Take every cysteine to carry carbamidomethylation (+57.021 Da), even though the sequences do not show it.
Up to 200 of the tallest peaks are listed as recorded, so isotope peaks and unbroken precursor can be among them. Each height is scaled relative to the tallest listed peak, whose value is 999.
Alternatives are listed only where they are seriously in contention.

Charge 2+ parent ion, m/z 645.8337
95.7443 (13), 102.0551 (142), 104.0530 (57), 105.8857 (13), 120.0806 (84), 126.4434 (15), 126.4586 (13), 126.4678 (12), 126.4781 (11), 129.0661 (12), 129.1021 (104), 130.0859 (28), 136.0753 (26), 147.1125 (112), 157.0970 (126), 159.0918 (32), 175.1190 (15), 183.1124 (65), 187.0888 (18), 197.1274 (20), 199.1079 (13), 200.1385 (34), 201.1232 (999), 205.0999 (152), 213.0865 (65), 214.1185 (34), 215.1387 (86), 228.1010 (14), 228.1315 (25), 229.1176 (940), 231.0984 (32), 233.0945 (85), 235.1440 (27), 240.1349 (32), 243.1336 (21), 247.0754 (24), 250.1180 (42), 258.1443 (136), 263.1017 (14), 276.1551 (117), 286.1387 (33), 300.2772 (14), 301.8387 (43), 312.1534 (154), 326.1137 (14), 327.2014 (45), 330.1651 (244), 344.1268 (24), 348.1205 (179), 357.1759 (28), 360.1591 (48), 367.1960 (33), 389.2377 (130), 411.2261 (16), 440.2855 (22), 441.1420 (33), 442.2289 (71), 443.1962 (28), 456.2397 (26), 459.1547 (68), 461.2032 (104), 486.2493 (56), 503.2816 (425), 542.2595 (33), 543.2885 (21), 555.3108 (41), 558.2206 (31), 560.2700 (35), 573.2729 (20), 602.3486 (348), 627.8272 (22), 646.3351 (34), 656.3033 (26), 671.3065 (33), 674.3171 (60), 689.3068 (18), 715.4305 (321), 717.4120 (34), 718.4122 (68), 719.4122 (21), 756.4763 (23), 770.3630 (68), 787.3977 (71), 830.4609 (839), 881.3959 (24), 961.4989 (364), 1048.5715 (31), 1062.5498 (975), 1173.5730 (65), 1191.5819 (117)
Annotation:
y1 +K	147.11
y2 +E	276.16
y3 +I	389.24
y4 +N	503.28
y5 +V	602.35
y6 +L	715.43
y7 +D	830.46
y8 +M	961.50
y9 +T	1062.55
y10 +E	1191.58
b2 +VE	229.12
b3 +T	330.17
b4 +M	461.20
b6 +DL	689.31
y1-H2O	129.10
y1-NH3	130.09
y2-H2O	258.14
y4-NH3	486.25
y10-H2O	1173.57
b3-H2O	312.15
b4-H2O	443.20
b5-H2O	558.22
b6-H2O	671.31
b7-H2O	770.36
a2	201.12
int NI-CO	200.14
int TM-CO	205.10
int ET-H2O	213.09
int VN	214.12
int IE-CO	215.14
int NI	228.13
int ET	231.10
int TM	233.09
int IE	243.13
int MD	247.08
int LVN	327.20
int TMD	348.12
int NIE	357.18
int MDL	360.16
int LVNI	440.29
int DLVN	442.23
imm(E)	102.06
imm(M)	104.05
Candidate: VETMDLVNIEK
Assignment confidence: 0.99
Mods: none; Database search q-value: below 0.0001; Taxon: Sordaria macrospora; Specificity: one end was not made by the enzyme

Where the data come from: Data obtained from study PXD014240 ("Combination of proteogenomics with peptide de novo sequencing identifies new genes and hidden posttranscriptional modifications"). The sample material stems from Sordaria macrospora. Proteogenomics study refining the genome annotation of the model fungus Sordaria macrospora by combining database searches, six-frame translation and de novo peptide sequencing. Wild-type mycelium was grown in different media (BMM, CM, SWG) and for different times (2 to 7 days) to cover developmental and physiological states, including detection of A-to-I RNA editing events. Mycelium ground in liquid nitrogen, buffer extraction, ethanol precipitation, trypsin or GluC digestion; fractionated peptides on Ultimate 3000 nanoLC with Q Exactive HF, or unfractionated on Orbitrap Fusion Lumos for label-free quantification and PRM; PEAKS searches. Sample details: strain: R19027 (wild type); genotype: wild type; genome: PRJNA391581; material: mycelium; time: 7 days; medium: BMM liquid medium; method: trypsin digestion, pH 8. Digestion was done with trypsin.